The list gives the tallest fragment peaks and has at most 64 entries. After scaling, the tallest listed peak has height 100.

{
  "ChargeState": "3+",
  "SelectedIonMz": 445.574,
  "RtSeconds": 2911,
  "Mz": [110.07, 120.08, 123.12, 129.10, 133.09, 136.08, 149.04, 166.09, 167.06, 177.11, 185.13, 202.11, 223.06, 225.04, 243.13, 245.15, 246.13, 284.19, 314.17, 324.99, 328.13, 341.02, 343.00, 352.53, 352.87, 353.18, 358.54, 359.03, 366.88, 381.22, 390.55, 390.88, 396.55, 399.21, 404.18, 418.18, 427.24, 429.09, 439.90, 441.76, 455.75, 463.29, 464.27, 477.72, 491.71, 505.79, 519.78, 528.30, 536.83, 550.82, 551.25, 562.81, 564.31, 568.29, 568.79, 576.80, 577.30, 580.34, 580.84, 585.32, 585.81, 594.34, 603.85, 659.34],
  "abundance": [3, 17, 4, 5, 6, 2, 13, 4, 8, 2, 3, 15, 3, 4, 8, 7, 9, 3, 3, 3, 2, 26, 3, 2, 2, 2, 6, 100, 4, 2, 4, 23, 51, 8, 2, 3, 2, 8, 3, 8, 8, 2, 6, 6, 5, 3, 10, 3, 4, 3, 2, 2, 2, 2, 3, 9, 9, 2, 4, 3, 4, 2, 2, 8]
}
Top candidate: (pyro)-QRFRSRLQNF [0.90]
Mods: cyclisation to pyroglutamate on the N-terminus
Chemical formula: C59H91N21O15
Theoretical neutral mass: 1333.7004 Da
Matched intensity: 14%
Bond coverage: 3 of 9
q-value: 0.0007
Source protein: E3 ubiquitin-protein ligase RNF213 (RNF213, Q63HN8)
Position in protein: 3819-3828
Neutral mass: 1333.700 Da
Marked peaks:
* 120.08 = F immonium
* 519.78 = b8-NH3++
* 576.80 = b9-NH3++
* 455.75 = b7-NH3++
* 399.21 = b6-NH3++
* 464.27 = b7++
* 166.09 = y1
* 439.90 = precursor-NH3+++
* 528.30 = b8++
* 585.32 = b9++

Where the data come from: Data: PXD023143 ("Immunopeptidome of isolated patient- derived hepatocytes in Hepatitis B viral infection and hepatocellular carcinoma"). The material is from Homo sapiens. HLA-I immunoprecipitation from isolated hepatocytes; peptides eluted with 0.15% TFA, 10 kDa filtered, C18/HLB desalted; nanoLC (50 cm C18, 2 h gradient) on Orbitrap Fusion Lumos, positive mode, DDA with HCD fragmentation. Experimental condition: extract: HLA-I bound peptides (immunoprecipitation). The peptides were not produced by a protease digestion step. Fragmentation was carried out by HCD, with Orbitrap Fusion Lumos as the instrument.